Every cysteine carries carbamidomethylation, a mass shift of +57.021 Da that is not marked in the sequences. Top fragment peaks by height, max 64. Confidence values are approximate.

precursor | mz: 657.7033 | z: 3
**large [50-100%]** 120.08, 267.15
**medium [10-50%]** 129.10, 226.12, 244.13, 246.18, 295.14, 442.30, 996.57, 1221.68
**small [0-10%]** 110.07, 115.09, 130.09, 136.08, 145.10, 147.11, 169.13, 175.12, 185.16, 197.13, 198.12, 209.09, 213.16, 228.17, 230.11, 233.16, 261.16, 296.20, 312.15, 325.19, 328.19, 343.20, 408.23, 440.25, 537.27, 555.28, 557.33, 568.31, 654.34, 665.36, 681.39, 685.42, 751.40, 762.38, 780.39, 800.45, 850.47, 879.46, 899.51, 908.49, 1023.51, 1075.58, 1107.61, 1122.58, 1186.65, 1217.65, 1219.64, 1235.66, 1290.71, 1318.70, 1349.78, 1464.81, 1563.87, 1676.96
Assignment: FFIVDKPQPVDKDPVVK [confident]
PTMs: none
Formula: C94H147N21O25
Theoretical neutral mass: 1970.0877 Da
Share of listed intensity explained: 88%
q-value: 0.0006
Protein's organism: Spodoptera frugiperda
Measured neutral mass: 1970.088 Da
Order not shown by the fragments: P7-Q8, P9-V10, P14-V15
Annotation: 120.08 [immonium F], 267.15 [a2], 442.30 [y4], 295.14 [b2], 129.10 [y1-H2O], 226.12 [PQ internal], 1221.68 [y11], 996.57 [y9], 244.13 [DK internal], 246.18 [y2], 147.11 [y1], 197.13 [PV internal], 185.16 [IV-CO internal], 1563.87 [y14], 233.16 [FI-CO internal], 1676.96 [y15], 1349.78 [y12], 169.13 [PV-CO internal], 130.09 [y1-NH3], 555.28 [PVDKD internal], 296.20 [PVV internal], 537.27 [PQPVD internal], 261.16 [FI internal], 1464.81 [y13], 685.42 [y6], 328.19 [IVD internal], 1107.61 [y10-NH3], 440.25 [VDKP internal], 800.45 [y7], 213.16 [IV internal], 408.23 [b3], 665.36 [PQPVDK internal], 343.20 [VDK internal], 312.15 [PVD internal], 198.12 [PQ-CO internal], 557.33 [y5], 228.17 [y2-H2O], 325.19 [QPV internal]

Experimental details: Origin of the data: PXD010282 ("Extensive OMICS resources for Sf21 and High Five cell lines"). Organisms in this study: Spodoptera frugiperda and Trichoplusia ni. For digestion, trypsin was used. Charge deconvolution was applied to those fragments whose charge was readable.